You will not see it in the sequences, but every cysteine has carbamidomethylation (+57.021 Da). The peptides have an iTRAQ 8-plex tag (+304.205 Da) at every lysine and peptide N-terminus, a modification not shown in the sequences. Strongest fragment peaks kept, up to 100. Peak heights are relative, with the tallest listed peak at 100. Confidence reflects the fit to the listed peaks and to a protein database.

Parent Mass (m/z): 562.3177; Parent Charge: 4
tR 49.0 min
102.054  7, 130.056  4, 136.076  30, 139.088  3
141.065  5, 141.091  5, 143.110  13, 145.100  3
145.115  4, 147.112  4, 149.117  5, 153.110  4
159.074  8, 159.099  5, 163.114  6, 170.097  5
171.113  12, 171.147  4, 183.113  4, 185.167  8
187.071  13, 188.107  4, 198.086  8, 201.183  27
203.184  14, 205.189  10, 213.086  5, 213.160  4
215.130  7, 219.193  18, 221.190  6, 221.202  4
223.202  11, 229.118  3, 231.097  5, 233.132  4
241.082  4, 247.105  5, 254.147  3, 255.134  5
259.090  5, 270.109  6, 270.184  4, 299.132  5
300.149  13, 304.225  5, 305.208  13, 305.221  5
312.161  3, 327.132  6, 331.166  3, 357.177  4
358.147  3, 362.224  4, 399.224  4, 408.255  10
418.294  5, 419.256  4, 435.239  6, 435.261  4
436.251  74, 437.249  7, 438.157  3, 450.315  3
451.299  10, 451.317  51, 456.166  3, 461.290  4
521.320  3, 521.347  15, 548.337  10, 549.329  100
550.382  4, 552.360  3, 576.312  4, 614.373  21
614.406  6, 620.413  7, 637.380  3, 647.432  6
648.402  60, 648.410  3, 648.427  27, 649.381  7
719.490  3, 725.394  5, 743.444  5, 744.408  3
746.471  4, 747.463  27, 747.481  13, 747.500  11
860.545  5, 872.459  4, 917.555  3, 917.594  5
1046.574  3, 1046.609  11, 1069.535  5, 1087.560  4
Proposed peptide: MIVVLGEIGGTEEYK
Assignment confidence: confident
Elemental formula: C87[13C]14H168N22[15N]2O30S; Matched intensity: 51%; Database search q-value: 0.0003; Measured neutral mass: 2245.242 Da; Order not shown by the fragments: G9-T11
Assignments: 549.329 b2, 436.251 b1, 648.402 b3, 451.317 y1, 136.076 imm. Y, 614.373 y2, 521.347 a2, 747.481 b4, 187.071 int(GE), 171.113 int(LG), 1046.609 b7, 408.255 a1, 159.074 int(GT), 102.054 imm. E, 620.413 a3, 860.545 b5, 141.065 int(GT-H2O), 213.086 int(TE-H2O), 231.097 int(TE), 259.090 int(EE), 917.594 b6, 1069.535 y7-H2O, 1087.560 y7, 872.459 y4, 241.082 int(EE-H2O), 213.160 int(IV), 357.177 int(GEIG), 399.224 int(VLGE)

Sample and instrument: The sample material stems from Felis catus. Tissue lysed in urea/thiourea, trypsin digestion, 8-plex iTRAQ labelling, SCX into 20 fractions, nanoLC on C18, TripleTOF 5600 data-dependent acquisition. Experimental condition: time: 7 days post-infection. Proteolytic enzyme: trypsin. Note that the instrument was TripleTOF 5600.